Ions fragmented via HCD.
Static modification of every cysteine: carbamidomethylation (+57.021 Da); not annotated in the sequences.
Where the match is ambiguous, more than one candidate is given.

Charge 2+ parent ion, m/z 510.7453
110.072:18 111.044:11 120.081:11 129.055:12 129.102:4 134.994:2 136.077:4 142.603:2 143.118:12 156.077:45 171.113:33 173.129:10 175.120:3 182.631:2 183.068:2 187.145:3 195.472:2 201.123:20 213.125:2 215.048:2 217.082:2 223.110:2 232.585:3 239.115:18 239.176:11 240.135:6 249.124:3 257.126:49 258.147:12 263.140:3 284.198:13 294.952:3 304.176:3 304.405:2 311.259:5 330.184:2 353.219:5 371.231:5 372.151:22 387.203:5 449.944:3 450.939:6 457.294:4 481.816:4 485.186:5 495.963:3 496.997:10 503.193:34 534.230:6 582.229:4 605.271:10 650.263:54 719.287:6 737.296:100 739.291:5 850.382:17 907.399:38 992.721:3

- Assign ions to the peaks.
  737.30 y6 | 650.26 y5 | 257.13 y2 | 156.08 y1 | 907.40 y8 | 503.19 y4 | 171.11 b2 | 372.15 y3 | 201.12 internal-LS | 110.07 imm. H | 239.12 y2-H2O | 850.38 y7 | 284.20 b3 | 258.15 internal-GLS | 143.12 a2 | 120.08 imm. F | 173.13 internal-LS-CO | 719.29 y6-H2O | 240.14 internal-GLS-H2O | 353.22 b4-H2O | 485.19 y4-H2O | 371.23 b4 | 217.08 internal-DT

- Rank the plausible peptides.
  LGLSFMDTH - 99%

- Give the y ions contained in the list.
  y1, y2, y3, y4, y5, y6, y7 and y8.

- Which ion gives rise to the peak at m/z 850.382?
  The peak at m/z 850.382 is y7: the last 7 residues (LSFMDTH), charge 1+.

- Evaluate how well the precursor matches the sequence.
  The calculated m/z comes out at 510.7446, for an error of +1.4 ppm.

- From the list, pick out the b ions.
  b2, b3 and b4.